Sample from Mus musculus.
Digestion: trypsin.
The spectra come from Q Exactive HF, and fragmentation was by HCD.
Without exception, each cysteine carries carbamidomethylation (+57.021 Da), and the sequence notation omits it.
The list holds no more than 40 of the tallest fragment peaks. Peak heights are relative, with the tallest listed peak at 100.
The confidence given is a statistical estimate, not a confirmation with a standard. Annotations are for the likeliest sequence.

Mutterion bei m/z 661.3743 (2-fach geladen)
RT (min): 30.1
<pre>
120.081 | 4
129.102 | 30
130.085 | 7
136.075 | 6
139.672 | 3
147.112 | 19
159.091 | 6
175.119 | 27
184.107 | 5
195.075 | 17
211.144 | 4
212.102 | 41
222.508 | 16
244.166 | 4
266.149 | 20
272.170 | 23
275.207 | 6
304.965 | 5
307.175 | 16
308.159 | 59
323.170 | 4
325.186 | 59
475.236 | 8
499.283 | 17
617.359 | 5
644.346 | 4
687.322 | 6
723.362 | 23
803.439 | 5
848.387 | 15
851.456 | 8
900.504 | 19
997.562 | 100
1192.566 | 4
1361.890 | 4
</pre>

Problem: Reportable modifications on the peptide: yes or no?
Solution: The answer is no.

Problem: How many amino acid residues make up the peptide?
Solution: 13 residues long.

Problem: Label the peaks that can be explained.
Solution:
- y1-H2O, 129.102
- y1-NH3, 130.085
- y1, 147.112
- a2, 184.107
- b2-NH3, 195.075
- int(PL), 211.144
- b2, 212.102
- y2, 275.207
- b3-H2O, 307.175
- b3-NH3, 308.159
- b3, 325.186
- y10^2, 499.283
- y6, 617.359
- y9, 900.504
- y10, 997.562

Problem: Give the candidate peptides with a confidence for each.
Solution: NPLPPSVGVADKK, 99%

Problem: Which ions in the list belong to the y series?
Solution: y1, y2, y6, y9 and y10.